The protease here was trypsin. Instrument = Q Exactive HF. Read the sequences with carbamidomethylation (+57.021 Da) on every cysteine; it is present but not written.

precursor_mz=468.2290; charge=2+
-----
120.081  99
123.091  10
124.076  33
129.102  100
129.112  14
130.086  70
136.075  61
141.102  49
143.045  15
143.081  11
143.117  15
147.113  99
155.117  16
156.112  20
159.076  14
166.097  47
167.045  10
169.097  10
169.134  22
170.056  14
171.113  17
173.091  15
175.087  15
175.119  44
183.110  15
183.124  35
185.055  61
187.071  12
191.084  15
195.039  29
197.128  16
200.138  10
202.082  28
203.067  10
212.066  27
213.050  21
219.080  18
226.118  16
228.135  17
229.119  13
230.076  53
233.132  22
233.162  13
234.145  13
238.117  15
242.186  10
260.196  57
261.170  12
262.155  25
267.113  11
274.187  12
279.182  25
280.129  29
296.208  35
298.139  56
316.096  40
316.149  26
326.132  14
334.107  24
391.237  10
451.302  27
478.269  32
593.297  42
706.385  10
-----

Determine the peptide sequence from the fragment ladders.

The neutral mass calculated from the precursor m/z 468.2290 and charge 2+ is 934.443 Da.

y ions read from the C-terminal end; the starting point is water plus a proton (19.018):
y1 147.113: +128.095 = K
y2 260.196: +113.083 = L/I
y3 391.237: +131.041 = M
y4 478.269: +87.032 = S
y5 593.297: +115.028 = D
y6 706.385: +113.088 = L/I
Subtract the last y ion from the whole peptide (MH+): 229.07 = a gap consistent with D + N

Partial sequence: [229.07]LDSMLK. Read L as L or I.

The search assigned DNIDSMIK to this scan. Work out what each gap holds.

- DN: calculated 229.070, observed 229.07
Its calculated mass is 934.443 Da, and the precursor gives 934.443.

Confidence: 99%
Interpreted peaks: 147.113 y1 | 260.196 y2 | 391.237 y3 | 478.269 y4 | 593.297 y5 | 706.385 y6 | 230.076 b2 | 129.102 y1-H2O | 130.086 y1-NH3 | 242.186 y2-H2O | 212.066 b2-H2O | 213.050 b2-NH3 | 326.132 b3-NH3 | 202.082 a2 | 298.139 int(IDS-H2O) | 316.096 int(DSM-H2O) | 316.149 int(IDS) | 334.107 int(DSM)